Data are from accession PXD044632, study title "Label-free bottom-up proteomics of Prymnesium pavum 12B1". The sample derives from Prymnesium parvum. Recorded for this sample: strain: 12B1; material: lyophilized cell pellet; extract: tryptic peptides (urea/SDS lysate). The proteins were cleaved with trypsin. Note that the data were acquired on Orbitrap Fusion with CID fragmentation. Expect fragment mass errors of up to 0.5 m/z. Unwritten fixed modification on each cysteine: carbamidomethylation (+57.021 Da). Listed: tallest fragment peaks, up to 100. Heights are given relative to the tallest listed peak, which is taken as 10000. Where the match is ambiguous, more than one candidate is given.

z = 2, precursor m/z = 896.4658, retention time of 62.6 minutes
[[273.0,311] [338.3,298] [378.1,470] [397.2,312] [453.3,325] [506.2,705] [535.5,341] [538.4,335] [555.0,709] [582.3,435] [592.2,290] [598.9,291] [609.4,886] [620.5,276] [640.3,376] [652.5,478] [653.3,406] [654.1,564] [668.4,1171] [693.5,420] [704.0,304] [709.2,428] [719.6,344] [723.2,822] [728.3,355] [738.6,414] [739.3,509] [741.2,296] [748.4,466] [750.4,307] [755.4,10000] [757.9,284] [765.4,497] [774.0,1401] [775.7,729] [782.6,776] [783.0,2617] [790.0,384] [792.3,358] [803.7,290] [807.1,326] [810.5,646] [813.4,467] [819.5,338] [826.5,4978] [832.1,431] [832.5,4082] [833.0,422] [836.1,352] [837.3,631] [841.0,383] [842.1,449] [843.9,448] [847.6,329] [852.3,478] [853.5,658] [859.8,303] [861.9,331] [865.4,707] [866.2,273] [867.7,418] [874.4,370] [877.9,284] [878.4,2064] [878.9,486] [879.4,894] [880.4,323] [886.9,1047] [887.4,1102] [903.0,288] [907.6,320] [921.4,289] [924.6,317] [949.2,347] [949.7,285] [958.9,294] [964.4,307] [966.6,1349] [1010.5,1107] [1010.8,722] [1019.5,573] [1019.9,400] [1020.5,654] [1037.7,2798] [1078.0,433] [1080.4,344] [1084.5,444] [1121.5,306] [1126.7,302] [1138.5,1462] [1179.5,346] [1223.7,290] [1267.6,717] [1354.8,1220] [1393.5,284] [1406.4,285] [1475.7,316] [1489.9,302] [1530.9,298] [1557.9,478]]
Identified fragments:
y7	755.4
y8	826.5
y10	1010.5
y11	1138.5
y12	1267.6
y13	1354.8
y15(2+)	783.0
b7	782.6
b9	966.6
b10	1037.7
b15	1530.9
y15-H2O(2+)	774.0
b7-NH3	765.4
b8-NH3	878.4
b10-H2O	1019.5
b10-NH3	1020.5
parent-H2O(2+)	887.4
Possible peptides:
1) LNPLSEQLAAPSATHSR | 99%
Modified residues: none | Molecular formula: C76H126N24O26 | Monoisotopic mass: 1790.9275 Da | Mass error: -5.8 ppm | Bond coverage: 8 of 16 | Organism: Prymnesium parvum | Measured neutral mass: 1790.917 Da | Stretches of unproven order: L1-N2, P3-L4, L8-A9, P11-H15, S16-R17